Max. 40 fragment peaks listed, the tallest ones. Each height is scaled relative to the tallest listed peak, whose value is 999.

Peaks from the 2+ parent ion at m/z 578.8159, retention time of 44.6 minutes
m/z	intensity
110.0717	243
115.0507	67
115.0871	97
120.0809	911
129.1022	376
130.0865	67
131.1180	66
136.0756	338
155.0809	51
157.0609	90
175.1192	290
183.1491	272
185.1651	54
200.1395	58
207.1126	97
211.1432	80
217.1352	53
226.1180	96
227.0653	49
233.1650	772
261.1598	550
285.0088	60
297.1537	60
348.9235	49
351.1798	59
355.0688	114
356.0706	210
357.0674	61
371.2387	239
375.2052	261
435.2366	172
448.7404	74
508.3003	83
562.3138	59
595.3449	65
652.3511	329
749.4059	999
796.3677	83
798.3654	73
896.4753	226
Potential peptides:
#1 IFFPGSHPVR (prob. 0.99)
Elemental formula: C56H81N15O12
Share of listed intensity explained: 63%
Bond coverage: 6 of 9
Protein: Histone-lysine N-methyltransferase SMYD3 (SMYD3, Q9H7B4)
Taxon: Homo sapiens
Neutral mass: 1155.617 Da
Order not shown by the fragments: I1-F2, G5-S6, P8-V9
Peak identities: y7 749.4059; immonium F 120.0809; a2 233.1650; b2 261.1598; y6 652.3511; y1 175.1192; y7^2 375.2052; immonium H 110.0717; y3 371.2387; y8 896.4753; y4 508.3003; y8^2 448.7404; internal PG 155.0809

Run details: Sample from Homo sapiens. Peptides were produced with trypsin as the protease. Method used for fragmentation: HCD.